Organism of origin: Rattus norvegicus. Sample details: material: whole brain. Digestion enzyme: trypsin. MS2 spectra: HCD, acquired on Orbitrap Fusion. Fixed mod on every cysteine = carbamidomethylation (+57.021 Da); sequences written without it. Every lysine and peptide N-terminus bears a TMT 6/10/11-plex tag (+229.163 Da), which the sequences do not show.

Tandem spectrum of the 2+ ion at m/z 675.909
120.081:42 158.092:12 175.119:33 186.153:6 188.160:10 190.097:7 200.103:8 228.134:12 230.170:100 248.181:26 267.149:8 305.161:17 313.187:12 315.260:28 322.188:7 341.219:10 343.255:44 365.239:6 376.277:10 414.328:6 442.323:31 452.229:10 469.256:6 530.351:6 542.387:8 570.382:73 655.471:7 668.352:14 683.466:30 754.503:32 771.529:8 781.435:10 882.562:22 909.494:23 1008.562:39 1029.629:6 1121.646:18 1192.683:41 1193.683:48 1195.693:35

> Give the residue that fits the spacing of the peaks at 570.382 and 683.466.
Gap: 113.084 | Match: leucine or isoleucine (L/I) | Residue mass: 113.084

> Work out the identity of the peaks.
tag ion = 230.170, b(3)+ = 570.382, b(1)+ = 343.255, imm. F = 120.081, y(8)+ = 1008.562, y(1)+ = 175.119, b(5)+ = 754.503, b(2)+ = 442.323, b(4)+ = 683.466, a(1)+ = 315.260, y(7)+ = 909.494, b(6)+ = 882.562, y(2)-NH3+ = 305.161, y(5)+ = 668.352, int. VQ = 228.134, int. QIA = 313.187, y(1)-NH3+ = 158.092, y(6)+ = 781.435, y(3)-NH3+ = 452.229, int. VQI = 341.219, int. AQ = 200.103, a(3)+ = 542.387, y(2)+ = 322.188, a(4)+ = 655.471, a(2)+ = 414.328, y(3)+ = 469.256, b(7)+ = 1029.629

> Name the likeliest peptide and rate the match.
LVQIAQFFR
Assignment confidence: 99%

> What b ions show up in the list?
b1, b2, b3, b4, b5, b6 and b7.

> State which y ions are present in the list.
y1, y2, y3, y5, y6, y7 and y8.